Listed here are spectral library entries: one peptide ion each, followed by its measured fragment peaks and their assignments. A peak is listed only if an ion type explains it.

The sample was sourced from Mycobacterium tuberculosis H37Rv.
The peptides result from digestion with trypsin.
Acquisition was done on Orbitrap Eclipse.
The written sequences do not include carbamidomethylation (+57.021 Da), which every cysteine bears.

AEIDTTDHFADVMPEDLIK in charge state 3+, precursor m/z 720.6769
(714.4078, 100%) "y6"; (173.0913, 66%) "a2"; (201.0864, 63%) "b2"; (980.4799, 47%) "y17^2"; (120.0802, 43%) "immonium F"; (845.4346, 37%) "y7"; (923.9387, 31%) "y16^2"; (129.1013, 28%) "y1-H2O"
(1216.5315, 26%) "b11"; (1130.5819, 24%) "y10"; (147.1122, 24%) "y1"; (866.4281, 20%) "y15^2"; (1059.5271, 17%) "y9"; (1277.6628, 16%) "y11"; (130.0854, 15%) "y1-NH3"; (1315.6078, 15%) "b12"
(357.7068, 15%) "y6^2"; (260.1962, 13%) "y2"; (110.0704, 13%) "immonium H"; (373.2814, 12%) "y3"; (815.9058, 11%) "y14^2"
Assignment confidence: 99%